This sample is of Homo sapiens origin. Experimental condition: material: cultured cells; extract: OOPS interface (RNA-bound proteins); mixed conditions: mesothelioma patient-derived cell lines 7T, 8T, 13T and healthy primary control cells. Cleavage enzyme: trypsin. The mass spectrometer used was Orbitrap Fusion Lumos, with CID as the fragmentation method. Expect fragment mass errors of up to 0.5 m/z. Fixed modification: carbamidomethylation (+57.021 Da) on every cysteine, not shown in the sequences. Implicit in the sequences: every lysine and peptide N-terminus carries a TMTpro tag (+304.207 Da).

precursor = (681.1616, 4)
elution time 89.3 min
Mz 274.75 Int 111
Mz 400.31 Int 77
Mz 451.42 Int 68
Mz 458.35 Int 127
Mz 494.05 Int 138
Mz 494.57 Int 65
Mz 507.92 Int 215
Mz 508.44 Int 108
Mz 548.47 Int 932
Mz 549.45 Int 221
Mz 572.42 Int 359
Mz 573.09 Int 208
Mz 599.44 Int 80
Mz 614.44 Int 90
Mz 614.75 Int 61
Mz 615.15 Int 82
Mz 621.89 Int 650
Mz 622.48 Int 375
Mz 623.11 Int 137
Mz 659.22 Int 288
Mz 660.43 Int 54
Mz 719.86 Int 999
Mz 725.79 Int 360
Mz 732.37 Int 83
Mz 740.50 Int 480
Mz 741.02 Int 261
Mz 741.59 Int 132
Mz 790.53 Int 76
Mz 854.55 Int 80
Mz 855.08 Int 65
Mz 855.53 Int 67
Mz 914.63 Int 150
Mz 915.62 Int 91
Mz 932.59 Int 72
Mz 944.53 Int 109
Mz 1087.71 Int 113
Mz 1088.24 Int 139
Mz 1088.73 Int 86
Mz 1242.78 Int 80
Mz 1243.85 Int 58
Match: LLQAQGVEVPSKDSLPK
Confidence: 90%
Modifications: only the fixed ones | Calculated monoisotopic mass: 2720.6258 Da | Mass error: -3.1 ppm | Explained intensity: 45% | Bond coverage: 7 of 16 | Protein: Eukaryotic translation initiation factor 5B (EIF5B, O60841)
Identified fragments: 274.75 is y2^2 | 451.42 is y1 | 458.35 is b6^2 | 494.05 is y8^3 | 507.92 is b7^2 | 548.47 is y2 | 549.45 is y2+i | 572.42 is b8^2 | 621.89 is b9^2 | 740.50 is y8^2 | 854.55 is y10^2 | 932.59 is y12^2 | 1242.78 is b9 | 1243.85 is b9+i